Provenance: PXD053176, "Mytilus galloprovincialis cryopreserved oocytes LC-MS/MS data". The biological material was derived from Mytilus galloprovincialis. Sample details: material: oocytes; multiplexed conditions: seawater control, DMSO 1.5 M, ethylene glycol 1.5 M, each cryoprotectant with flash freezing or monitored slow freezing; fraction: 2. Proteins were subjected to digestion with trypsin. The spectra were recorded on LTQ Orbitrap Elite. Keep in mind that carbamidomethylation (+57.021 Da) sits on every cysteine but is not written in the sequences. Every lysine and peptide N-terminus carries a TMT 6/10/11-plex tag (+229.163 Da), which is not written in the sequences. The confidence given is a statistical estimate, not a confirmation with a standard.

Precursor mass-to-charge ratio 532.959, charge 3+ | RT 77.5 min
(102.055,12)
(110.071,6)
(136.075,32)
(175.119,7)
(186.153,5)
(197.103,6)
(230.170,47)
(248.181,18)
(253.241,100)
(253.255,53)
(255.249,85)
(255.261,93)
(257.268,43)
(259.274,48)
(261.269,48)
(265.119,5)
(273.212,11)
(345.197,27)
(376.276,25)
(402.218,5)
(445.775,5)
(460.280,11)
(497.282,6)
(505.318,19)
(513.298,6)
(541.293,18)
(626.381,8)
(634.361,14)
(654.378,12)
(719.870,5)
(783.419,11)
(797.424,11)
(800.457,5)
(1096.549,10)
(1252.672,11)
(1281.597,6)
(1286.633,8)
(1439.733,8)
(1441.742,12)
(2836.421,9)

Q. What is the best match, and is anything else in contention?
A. N(deam)GRLEYEEK (0.99)

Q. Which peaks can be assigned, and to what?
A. 376.276: y1, 505.318: y2, 634.361: y3, 797.424: y4, 1252.672: y8, 345.197: b1, 402.218: b2, 541.293: b3-NH3, 654.378: b4-NH3, 783.419: b5-NH3, 102.055: imm E, 136.075: imm Y, 230.170: cleaved tag

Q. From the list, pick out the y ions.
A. y1, y2, y3, y4 and y8.

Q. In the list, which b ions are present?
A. b1 and b2.